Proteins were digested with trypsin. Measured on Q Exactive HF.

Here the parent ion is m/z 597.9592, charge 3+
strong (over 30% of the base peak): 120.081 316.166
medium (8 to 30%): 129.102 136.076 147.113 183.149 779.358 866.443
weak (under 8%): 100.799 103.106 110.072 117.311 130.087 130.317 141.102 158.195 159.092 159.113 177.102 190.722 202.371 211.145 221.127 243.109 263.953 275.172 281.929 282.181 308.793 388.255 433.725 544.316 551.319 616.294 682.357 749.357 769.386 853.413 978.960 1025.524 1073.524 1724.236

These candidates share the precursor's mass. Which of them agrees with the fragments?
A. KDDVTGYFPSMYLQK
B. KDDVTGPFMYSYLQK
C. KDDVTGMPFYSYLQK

The answer is A, KDDVTGYFPSMYLQK. Matches (b and y ions) = 10 for A, 5 for B and 5 for C.

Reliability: very strong
Peak annotations: 147.113 -> y1 | 275.172 -> y2 | 388.255 -> y3 | 551.319 -> y4 | 682.357 -> y5 | 769.386 -> y6 | 866.443 -> y7 | 433.725 -> y7 2+ | 616.294 -> b6 | 779.358 -> b7 | 129.102 -> y1-H2O | 130.087 -> y1-NH3 | 120.081 -> immonium F | 136.076 -> immonium Y